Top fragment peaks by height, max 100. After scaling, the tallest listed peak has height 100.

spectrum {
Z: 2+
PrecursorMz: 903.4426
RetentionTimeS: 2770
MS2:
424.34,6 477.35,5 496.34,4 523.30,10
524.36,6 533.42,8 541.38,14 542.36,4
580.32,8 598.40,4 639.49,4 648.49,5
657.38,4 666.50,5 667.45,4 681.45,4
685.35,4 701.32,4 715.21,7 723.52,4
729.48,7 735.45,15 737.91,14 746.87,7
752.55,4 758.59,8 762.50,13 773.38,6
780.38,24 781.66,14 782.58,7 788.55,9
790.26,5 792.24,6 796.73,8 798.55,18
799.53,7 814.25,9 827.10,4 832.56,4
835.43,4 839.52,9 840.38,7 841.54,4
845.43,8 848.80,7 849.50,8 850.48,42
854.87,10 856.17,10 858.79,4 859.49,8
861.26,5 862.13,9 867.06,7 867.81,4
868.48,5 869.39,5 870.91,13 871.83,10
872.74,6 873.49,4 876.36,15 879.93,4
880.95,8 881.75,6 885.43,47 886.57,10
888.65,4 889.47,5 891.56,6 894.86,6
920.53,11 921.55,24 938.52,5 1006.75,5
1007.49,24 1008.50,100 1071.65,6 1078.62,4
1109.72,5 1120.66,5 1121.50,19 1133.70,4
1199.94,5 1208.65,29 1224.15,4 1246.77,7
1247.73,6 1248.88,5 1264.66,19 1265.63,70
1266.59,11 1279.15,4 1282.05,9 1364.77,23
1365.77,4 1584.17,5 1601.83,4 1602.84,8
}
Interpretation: EIAQVGSISAN[Deamidated]SDESIGK (confident)
Mods: deamidation on N11; Elemental formula: C74H124N20O32; Precursor mass error: +0.9 ppm; Intensity explained: 53%; Bond coverage: 11 of 17; Neutral mass: 1804.871 Da
Annotated peaks:
424.34,b4-H2O
523.30,b5-H2O
533.42,y5
541.38,b5
542.36,b5+i
580.32,b6-H2O
598.40,b6
648.49,y6
657.38,a7
685.35,b7
735.45,y7
737.91,y15-H2O²⁺
780.38,b8-H2O
798.55,b8
799.53,b8+i
850.48,y8
868.48,b9-NH3
885.43,b9
886.57,b9+i
921.55,y9
938.52,b10-H2O
1008.50,y10
1071.65,b11
1121.50,y11
1208.65,y12
1265.63,y13
1266.59,y13+i
1364.77,y14
1365.77,y14+i
1602.84,b16

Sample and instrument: Metaproteogenomics of a high-CO2 cold-water geyser groundwater community enriched in Gracilibacteria, sampled over a 12-day time series. Groundwater was sequentially filtered onto 0.2-µm and 0.1-µm filters; metaproteomes were measured for a time series of 0.2-µm filters, pooled size fractions and a bulk 0.1-µm filter to infer Gracilibacteria lifestyle from expressed proteins. Sample details: organism: groundwater microbial community; material: filtered groundwater biomass; setting: high-CO2 cold-water geyser groundwater; extract: SDS protein extract, in-gel tryptic digest. Protease used: trypsin. The fragmentation method was CID, and the measurements were made on LTQ Orbitrap Elite. Fragment tolerance: 0.5 m/z.